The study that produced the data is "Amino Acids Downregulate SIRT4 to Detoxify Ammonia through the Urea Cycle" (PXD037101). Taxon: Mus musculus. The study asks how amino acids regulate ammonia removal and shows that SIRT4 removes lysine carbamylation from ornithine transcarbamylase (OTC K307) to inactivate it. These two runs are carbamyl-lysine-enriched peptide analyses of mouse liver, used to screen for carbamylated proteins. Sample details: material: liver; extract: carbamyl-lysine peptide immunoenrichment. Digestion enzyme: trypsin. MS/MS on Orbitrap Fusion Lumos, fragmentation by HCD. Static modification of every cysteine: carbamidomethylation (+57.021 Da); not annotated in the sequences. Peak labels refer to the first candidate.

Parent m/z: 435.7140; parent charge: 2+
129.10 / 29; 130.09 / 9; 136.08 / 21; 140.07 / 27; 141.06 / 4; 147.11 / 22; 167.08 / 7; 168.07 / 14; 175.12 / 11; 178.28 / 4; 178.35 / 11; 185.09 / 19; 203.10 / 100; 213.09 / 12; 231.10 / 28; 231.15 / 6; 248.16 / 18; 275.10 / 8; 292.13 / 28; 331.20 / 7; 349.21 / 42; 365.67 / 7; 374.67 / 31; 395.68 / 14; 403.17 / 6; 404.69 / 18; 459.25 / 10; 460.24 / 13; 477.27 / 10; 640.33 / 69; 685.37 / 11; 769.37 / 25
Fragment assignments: {"y1-18": 129.10, "y1-17": 130.09, "imm Y": 136.08, "y1": 147.11, "a2": 203.10, "b2-18": 213.09, "b2": 231.10, "y2": 248.16, "int YQ": 292.13, "y3-18": 331.20, "y3": 349.21, "y4-18": 459.25, "y4-17": 460.24, "y4": 477.27, "y5": 640.33, "y6": 769.37}
Proposed sequence: TEYQTTK (secure)
Formula: C37H59N9O15 | Mass error: +0.4 ppm | Intensity explained: 69% | Cleavages seen: 6 of 6 | Protein's organism: Mus musculus | Precursor neutral mass: 869.413 Da | Order not fixed by the main ion series: none